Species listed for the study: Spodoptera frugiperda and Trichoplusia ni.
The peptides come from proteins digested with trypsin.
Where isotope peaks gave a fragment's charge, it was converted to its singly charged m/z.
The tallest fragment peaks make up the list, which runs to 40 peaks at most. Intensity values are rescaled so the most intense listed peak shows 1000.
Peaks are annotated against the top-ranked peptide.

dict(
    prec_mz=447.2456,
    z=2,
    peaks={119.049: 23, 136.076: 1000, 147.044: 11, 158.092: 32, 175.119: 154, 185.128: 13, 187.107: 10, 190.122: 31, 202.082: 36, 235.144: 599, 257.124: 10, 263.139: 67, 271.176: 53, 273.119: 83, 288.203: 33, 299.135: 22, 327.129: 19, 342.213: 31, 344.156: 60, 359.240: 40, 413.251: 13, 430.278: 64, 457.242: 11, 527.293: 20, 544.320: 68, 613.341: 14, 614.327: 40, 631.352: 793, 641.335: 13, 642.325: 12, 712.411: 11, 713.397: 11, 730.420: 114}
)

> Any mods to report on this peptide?
No, none to report.

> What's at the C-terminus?
R, that is, arginine.

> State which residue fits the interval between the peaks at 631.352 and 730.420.
Gap: 99.068 | Match: valine (V) | Residue mass: 99.068

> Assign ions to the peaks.
175.119 -> y1+ +R | 288.203 -> y2+ +L | 359.240 -> y3+ +A | 430.278 -> y4+ +A | 544.320 -> y5+ +N | 631.352 -> y6+ +S | 730.420 -> y7+ +V | 263.139 -> b2+ +YV | 158.092 -> y1-NH3+ | 271.176 -> y2-NH3+ | 342.213 -> y3-NH3+ | 413.251 -> y4-NH3+ | 527.293 -> y5-NH3+ | 613.341 -> y6-H2O+ | 614.327 -> y6-NH3+ | 712.411 -> y7-H2O+ | 713.397 -> y7-NH3+ | 235.144 -> a2+ | 185.128 -> int(AL) | 187.107 -> int(VS) | 202.082 -> int(SN) | 257.124 -> int(NAA) | 273.119 -> int(SNA) | 344.156 -> int(SNAA) | 136.076 -> Imm-Y

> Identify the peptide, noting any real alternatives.
YVSNAALR, 0.99

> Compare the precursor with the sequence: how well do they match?
The error is 0.0 ppm, given a calculated m/z of 447.2456.